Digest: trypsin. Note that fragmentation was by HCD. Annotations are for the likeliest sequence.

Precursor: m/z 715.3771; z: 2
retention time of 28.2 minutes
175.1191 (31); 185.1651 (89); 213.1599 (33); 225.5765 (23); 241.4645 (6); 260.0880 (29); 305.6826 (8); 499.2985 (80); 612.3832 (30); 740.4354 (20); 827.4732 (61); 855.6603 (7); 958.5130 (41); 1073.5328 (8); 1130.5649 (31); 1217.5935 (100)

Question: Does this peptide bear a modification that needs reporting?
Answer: None.

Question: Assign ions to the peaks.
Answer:
| m/z | ion |
|---|---|
| 175.1191 | y1 |
| 185.1651 | a2 |
| 213.1599 | b2 |
| 260.0880 | internal SGD |
| 499.2985 | y5 |
| 612.3832 | y6 |
| 740.4354 | y7 |
| 827.4732 | y8 |
| 958.5130 | y9 |
| 1073.5328 | y10 |
| 1130.5649 | y11 |
| 1217.5935 | y12 |

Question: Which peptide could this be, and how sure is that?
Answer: VLSGDMSQLPAGVR, high